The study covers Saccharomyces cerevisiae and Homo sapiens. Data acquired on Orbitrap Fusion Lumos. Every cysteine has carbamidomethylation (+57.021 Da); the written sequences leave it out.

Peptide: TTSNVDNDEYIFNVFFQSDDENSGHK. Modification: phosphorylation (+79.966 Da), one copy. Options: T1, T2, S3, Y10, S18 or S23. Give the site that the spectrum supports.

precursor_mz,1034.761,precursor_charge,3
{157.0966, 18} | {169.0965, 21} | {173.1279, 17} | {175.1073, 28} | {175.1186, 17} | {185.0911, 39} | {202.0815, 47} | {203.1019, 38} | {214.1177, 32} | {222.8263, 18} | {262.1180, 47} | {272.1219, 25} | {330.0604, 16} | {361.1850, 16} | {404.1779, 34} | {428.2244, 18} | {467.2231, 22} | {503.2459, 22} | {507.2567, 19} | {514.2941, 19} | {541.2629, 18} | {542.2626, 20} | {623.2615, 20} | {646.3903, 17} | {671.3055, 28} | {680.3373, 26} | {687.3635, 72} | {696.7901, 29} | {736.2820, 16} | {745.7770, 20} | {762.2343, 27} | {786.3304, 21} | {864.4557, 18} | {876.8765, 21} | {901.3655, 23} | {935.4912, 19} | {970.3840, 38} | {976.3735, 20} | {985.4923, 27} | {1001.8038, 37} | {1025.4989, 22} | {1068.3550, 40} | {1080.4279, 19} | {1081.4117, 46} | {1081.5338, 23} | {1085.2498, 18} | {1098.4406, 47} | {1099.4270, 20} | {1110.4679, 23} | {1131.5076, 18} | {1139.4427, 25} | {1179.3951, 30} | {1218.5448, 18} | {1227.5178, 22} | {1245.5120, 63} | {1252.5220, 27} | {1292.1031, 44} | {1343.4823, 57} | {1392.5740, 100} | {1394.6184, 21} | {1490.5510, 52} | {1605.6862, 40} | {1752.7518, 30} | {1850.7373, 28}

With the modification at S18, the peptide reads TTSNVDNDEYIFNVFFQS(+79.97)DDENSGHK. The evidence from y5 at 542.2626, y6 at 671.3055 and y8 at 901.3655 fits S18 and not S23. Ion(s) y9 at 1068.3550, y11 at 1343.4823 and y12 at 1490.5510: match for S18, no match for Y10. A modification at S18 accounts for y9 at 1068.3550, y11 at 1343.4823 and y12 at 1490.5510, whereas one at S3 does not.

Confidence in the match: near certain
Marked peaks: a2 = 175.1073; b2-H2O = 185.0911; SN internal = 202.0815; b2 = 203.1019; NV internal = 214.1177; FN internal = 262.1180; b3-H2O = 272.1219; FNV internal = 361.1850; b4 = 404.1779; y4 = 428.2244; b5 = 503.2459; y5 = 542.2626; y11-H3PO4++ = 623.2615; y6 = 671.3055; y12-H3PO4++ = 696.7901; y12++ = 745.7770; y7 = 786.3304; y15-H3PO4++ = 876.8765; y8 = 901.3655; y9-H3PO4 = 970.3840; b9 = 976.3735; y9 = 1068.3550; y10-H3PO4 = 1098.4406; y10-H3PO4 13C = 1099.4270; b10 = 1139.4427; y10-NH3 = 1179.3951; y11-H3PO4 = 1245.5120; b11 = 1252.5220; y11 = 1343.4823; y12-H3PO4 = 1392.5740; y12 = 1490.5510; y14-H3PO4 = 1605.6862; y15-H3PO4 = 1752.7518; y15 = 1850.7373